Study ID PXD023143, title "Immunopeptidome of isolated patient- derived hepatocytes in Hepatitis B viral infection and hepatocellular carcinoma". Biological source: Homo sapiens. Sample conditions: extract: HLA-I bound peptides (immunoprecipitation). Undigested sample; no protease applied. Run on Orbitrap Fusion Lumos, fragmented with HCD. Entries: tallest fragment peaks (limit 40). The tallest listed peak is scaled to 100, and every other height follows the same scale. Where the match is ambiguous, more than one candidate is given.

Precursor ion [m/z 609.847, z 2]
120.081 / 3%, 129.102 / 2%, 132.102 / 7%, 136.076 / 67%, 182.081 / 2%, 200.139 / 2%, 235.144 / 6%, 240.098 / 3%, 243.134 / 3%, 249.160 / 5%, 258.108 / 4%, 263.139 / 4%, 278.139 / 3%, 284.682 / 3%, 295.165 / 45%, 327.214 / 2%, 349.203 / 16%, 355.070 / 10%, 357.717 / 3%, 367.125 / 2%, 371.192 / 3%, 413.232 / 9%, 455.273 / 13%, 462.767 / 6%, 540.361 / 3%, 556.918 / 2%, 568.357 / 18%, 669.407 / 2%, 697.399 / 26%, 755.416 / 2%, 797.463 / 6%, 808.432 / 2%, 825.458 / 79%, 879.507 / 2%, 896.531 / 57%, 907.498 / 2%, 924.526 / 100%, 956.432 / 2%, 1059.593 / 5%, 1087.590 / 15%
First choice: RVAQLEQVYI
Match confidence: 99%
Modified residues: none; Molecular formula: C55H91N15O16; Bond coverage: 7 of 9; From protein: Small nuclear ribonucleoprotein Sm D3 (SNRPD3, P62318); Residues: 54-63; Observed mass: 1217.679 Da; Residues the ladder does not order: R1-A3
Peaks accounted for: 132.102 = y1, 136.076 = Imm-Y, 235.144 = internal VY-CO, 240.098 = internal EQ-H2O, 243.134 = internal LE, 258.108 = internal EQ, 263.139 = internal VY, 284.682 = b5 2+, 295.165 = y2, 327.214 = b3, 349.203 = b6 2+, 371.192 = internal QLE, 413.232 = b7 2+, 455.273 = b4, 462.767 = b8 2+, 540.361 = a5, 568.357 = b5, 669.407 = a6, 697.399 = b6, 797.463 = a7, 808.432 = b7-NH3, 825.458 = b7, 896.531 = a8, 907.498 = b8-NH3, 924.526 = b8, 1059.593 = a9, 1087.590 = b9